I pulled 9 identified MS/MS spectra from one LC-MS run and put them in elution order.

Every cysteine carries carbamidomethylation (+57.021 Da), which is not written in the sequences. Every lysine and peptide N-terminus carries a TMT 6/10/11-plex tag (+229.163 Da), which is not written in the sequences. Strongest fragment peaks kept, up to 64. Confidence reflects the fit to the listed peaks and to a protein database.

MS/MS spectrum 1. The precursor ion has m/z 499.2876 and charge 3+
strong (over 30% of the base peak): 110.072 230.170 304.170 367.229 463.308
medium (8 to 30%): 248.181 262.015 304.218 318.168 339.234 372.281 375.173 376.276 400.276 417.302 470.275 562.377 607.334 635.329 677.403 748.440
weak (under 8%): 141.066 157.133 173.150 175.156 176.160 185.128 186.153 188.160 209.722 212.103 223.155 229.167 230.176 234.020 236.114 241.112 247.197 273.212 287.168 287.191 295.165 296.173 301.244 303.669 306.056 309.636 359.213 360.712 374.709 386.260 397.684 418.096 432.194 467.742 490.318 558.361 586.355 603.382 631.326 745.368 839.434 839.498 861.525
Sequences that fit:
1. HMHIADVSK (99%)
Molecular formula: C60[13C]8H112N16[15N]2O17S
Bonds covered: 7 of 8
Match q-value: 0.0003
What each peak is: 376.276: y1, 463.308: y2, 562.377: y3, 677.403: y4, 748.440: y5, 861.525: y6, 367.229: b1, 635.329: b3, 318.168: b3++, 374.709: b4++, 467.742: b6++, 223.155: y2-H2O++, 339.234: a1, 470.275: a2, 607.334: a3, 157.133: int. IA-CO, 185.128: int. IA, 110.072: immonium H, 230.170: whole tag

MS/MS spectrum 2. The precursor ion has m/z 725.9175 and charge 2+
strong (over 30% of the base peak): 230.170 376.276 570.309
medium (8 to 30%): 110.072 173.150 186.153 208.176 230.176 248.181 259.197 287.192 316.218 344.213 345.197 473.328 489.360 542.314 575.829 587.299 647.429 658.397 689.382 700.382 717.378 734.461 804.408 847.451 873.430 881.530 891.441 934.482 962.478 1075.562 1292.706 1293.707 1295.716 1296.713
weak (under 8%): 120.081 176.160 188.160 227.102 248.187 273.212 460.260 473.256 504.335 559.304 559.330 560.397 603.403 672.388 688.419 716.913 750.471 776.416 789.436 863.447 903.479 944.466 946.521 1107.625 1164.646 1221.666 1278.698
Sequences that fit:
1. GGPEFSSALK (99%)
Molecular formula: C60[13C]8H109N13[15N]2O19
Bonds covered: 8 of 9
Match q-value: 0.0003
What each peak is: 376.276: y1, 489.360: y2, 560.397: y3, 647.429: y4, 734.461: y5, 881.530: y6, 1107.625: y8, 1164.646: y9, 287.192: b1, 344.213: b2, 570.309: b4, 717.378: b5, 804.408: b6, 891.441: b7, 962.478: b8, 1075.562: b9, 873.430: b7-H2O, 944.466: b8-H2O, 259.197: a1, 316.218: a2, 542.314: a4, 689.382: a5, 776.416: a6, 863.447: a7, 934.482: a8, 716.913: p-H2O++, 120.081: immonium F, 230.170: whole tag
Probable second peptide in the scan: DQNIFVQK, 2+, precursor 725.43. Ions: 473.256: b2, 504.335: y2, 587.299: b3, 603.403: y3, 700.382: b4, 750.471: y4, 847.451: b5, 946.521: b6

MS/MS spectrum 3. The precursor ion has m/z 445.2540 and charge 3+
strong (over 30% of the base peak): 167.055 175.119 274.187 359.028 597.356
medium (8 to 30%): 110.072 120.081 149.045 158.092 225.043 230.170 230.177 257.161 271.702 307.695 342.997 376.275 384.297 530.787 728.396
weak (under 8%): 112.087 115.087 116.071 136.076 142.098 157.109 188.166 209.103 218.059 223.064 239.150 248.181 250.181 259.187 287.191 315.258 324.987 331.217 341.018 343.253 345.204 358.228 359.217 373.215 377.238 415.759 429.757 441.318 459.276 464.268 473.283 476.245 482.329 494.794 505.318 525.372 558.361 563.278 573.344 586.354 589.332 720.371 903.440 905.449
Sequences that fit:
1. LRDMLSDVR (99%)
Molecular formula: C53[13C]4H101N16[15N]O17S
Bonds covered: 7 of 8
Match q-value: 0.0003
What each peak is: 175.119: y1, 274.187: y2, 476.245: y4, 589.332: y5, 720.371: y6, 343.253: b1, 250.181: b2++, 307.695: b3++, 373.215: b4++, 429.757: b5++, 530.787: b7++, 157.109: y1-H2O, 158.092: y1-NH3, 257.161: y2-NH3, 482.329: b2-NH3, 597.356: b3-NH3, 728.396: b4-NH3, 464.268: b6-H2O++, 315.258: a1, 112.087: immonium R-NH3, 230.170: whole tag

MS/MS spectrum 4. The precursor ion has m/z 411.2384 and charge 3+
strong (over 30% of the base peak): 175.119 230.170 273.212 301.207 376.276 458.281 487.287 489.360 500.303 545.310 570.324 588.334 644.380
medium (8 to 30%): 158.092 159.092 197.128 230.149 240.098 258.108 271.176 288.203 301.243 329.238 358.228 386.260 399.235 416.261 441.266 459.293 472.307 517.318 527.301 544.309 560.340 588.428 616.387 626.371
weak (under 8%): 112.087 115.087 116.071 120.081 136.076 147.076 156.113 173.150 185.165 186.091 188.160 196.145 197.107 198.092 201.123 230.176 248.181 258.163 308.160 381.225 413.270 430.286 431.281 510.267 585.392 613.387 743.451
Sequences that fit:
1. AWTVEQLR (99%)
Molecular formula: C53[13C]4H91N14[15N]O15
Bonds covered: 6 of 7
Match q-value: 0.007
What each peak is: 175.119: y1, 288.203: y2, 416.261: y3, 301.207: b1, 487.287: b2, 588.334: b3, 158.092: y1-NH3, 271.176: y2-NH3, 399.235: y3-NH3, 570.324: b3-H2O, 273.212: a1, 459.293: a2, 560.340: a3, 201.123: int. TV, 240.098: int. EQ-H2O, 258.108: int. EQ, 112.087: immonium R-NH3, 159.092: immonium W, 230.170: whole tag

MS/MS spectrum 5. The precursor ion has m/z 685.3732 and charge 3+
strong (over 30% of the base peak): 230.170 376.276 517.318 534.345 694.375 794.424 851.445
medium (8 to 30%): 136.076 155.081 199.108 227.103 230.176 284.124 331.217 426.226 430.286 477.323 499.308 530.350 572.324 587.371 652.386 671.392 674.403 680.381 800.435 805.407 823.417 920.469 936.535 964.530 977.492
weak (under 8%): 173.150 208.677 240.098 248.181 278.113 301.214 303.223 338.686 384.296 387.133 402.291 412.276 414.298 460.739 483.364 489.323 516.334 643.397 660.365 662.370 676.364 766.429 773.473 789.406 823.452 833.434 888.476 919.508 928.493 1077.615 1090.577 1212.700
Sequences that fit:
1. TVSYNGILGPECGTK (99%)
Molecular formula: C84[13C]8H150N20[15N]2O28S
Bonds covered: 14 of 14
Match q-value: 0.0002
What each peak is: 376.276: y1, 477.323: y2, 534.345: y3, 694.375: y4, 823.417: y5, 920.469: y6, 460.739: y6++, 977.492: y7, 1090.577: y8, 331.217: b1, 430.286: b2, 517.318: b3, 680.381: b4, 794.424: b5, 851.445: b6, 964.530: b7, 1077.615: b8, 516.334: y3-H2O, 676.364: y4-H2O, 338.686: y4-H2O++, 805.407: y5-H2O, 412.276: b2-H2O, 499.308: b3-H2O, 662.370: b4-H2O, 833.434: b6-H2O, 303.223: a1, 402.291: a2, 489.323: a3, 652.386: a4, 766.429: a5, 823.452: a6, 936.535: a7, 155.081: int. GP, 199.108: int. PE-CO, 227.103: int. PE, 278.113: int. YN, 284.124: int. GPE, 387.133: int. PEC, 136.076: immonium Y, 230.170: whole tag

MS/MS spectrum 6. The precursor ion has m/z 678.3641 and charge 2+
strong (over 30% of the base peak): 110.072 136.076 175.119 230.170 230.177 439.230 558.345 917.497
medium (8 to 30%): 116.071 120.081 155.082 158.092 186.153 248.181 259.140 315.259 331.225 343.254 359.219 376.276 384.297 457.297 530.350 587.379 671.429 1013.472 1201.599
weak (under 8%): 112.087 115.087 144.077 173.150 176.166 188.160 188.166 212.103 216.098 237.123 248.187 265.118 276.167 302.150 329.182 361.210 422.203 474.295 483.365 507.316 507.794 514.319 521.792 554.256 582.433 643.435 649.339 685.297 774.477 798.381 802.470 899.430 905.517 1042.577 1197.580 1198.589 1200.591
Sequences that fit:
1. LNTIMDYTR (99%)
Molecular formula: C56[13C]4H99N14[15N]O18S
Bonds covered: 8 of 8
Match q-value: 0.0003
What each peak is: 175.119: y1, 276.167: y2, 439.230: y3, 554.256: y4, 685.297: y5, 798.381: y6, 899.430: y7, 1013.472: y8, 343.254: b1, 457.297: b2, 558.345: b3, 671.429: b4, 802.470: b5, 917.497: b6, 158.092: y1-NH3, 259.140: y2-NH3, 422.203: y3-NH3, 315.259: a1, 530.350: a3, 643.435: a4, 774.477: a5, 329.182: int. NTI, 112.087: immonium R-NH3, 136.076: immonium Y, 230.170: whole tag

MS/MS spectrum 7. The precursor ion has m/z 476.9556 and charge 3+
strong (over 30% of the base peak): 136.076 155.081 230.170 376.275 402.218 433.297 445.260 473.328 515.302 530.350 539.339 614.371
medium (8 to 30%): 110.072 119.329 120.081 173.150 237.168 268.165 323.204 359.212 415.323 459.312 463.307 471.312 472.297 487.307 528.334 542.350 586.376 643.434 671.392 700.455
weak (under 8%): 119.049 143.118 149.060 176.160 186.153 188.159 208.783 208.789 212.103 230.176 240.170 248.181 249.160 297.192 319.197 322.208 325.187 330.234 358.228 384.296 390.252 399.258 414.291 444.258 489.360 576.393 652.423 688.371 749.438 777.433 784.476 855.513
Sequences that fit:
1. GDIVYIYK (99%)
Molecular formula: C63[13C]8H111N11[15N]2O17
Bonds covered: 6 of 7
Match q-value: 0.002
What each peak is: 376.275: y1, 539.339: y2, 652.423: y3, 402.218: b2, 515.302: b3, 614.371: b4, 777.433: b5, 487.307: a3, 586.376: a4, 749.438: a5, 136.076: immonium Y, 230.170: whole tag
Probable second peptide in the scan: QLAELAISK, 3+, precursor 477.64. Ions: 463.307: y2, 471.312: b2, 542.350: b3, 576.393: y3, 671.392: b4, 784.476: b5, 855.513: b6

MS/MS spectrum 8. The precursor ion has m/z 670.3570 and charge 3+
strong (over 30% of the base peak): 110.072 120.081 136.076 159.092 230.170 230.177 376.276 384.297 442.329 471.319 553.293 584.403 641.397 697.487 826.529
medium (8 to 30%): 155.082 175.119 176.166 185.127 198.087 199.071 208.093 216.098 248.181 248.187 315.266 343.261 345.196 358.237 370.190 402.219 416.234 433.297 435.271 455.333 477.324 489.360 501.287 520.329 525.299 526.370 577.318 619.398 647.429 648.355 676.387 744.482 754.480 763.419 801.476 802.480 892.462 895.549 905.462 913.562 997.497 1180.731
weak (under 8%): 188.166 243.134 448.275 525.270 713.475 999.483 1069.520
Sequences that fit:
1. DAHWFYDTPGITK (99%)
Molecular formula: C89[13C]8H139N19[15N]2O25
Bonds covered: 8 of 12
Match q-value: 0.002
What each peak is: 376.276: y1, 477.324: y2, 647.429: y4, 744.482: y5, 345.196: b1, 416.234: b2, 553.293: b3, 370.190: b4++, 525.299: a3, 110.072: immonium H, 120.081: immonium F, 136.076: immonium Y, 159.092: immonium W, 230.170: whole tag

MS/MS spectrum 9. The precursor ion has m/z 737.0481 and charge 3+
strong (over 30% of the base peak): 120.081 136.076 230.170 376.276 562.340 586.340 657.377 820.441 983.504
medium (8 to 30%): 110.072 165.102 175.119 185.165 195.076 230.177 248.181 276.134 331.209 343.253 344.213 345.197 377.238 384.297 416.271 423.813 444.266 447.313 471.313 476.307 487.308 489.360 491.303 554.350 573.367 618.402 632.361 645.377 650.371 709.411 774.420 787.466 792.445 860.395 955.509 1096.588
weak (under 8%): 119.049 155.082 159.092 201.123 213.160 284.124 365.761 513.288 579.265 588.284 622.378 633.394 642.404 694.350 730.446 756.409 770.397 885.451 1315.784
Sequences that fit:
1. LQDAYYIFQEM(ox)ADK (99%)
Molecular formula: C95[13C]8H155N19[15N]2O30S
Bonds covered: 10 of 13
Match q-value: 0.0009
What each peak is: 376.276: y1, 491.303: y2, 562.340: y3, 343.253: b1, 471.313: b2, 586.340: b3, 657.377: b4, 820.441: b5, 983.504: b6, 1096.588: b7, 645.377: y4-CH4SO, 774.420: y5-CH4SO, 792.445: a5, 955.509: a6, 276.134: int. FQ, 120.081: immonium F, 136.076: immonium Y, 230.170: whole tag

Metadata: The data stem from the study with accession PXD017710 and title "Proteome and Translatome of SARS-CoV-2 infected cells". Biological source: Homo sapiens. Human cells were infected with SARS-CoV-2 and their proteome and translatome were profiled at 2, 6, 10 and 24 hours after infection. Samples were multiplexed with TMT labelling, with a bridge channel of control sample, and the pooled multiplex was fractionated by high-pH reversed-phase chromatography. Sample details: run type: fraction series; material: cells; fraction: 5. Digestion of the proteins employed trypsin. Mass spectrometer Q Exactive HF, fragmentation HCD.